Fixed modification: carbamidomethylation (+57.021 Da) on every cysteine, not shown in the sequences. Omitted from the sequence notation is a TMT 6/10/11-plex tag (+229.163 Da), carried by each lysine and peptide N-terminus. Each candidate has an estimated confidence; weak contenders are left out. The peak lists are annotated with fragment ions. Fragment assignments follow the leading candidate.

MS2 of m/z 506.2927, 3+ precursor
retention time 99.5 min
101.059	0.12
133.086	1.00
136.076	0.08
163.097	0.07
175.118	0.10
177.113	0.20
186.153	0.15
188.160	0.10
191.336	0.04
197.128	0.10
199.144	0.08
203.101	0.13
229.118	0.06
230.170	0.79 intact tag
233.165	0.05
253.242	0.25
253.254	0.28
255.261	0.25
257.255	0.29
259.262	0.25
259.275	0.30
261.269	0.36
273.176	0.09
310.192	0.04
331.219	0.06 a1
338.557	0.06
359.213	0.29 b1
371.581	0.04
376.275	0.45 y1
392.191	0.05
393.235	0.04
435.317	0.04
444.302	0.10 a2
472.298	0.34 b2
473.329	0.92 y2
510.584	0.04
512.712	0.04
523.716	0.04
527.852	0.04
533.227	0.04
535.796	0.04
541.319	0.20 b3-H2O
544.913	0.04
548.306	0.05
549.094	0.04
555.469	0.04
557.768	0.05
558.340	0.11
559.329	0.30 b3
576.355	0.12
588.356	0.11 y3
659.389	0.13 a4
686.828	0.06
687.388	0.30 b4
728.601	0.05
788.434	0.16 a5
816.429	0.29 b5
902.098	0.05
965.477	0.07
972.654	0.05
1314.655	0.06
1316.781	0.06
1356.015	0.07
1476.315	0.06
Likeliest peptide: ELSQEIDPK
Est. probability: 0.99
Mods: only the fixed ones
Formula: C61[13C]8H115N13[15N]2O22
Calculated monoisotopic mass: 1515.8550 Da
Explained intensity: 43%
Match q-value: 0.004
From protein: Saposin (MGAL_10B011361, A0A8B6D0W8)
Location: 754-762
Species: Mytilus galloprovincialis
Neutral mass: 1515.856 Da
Residues the ladder does not order: none

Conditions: The sample comes from Mytilus galloprovincialis. Sample details: material: oocytes; multiplexed conditions: seawater control, DMSO 1.5 M, ethylene glycol 1.5 M, each cryoprotectant with flash freezing or monitored slow freezing; fraction: 2. Digestion enzyme: trypsin. MS/MS acquired on LTQ Orbitrap Elite.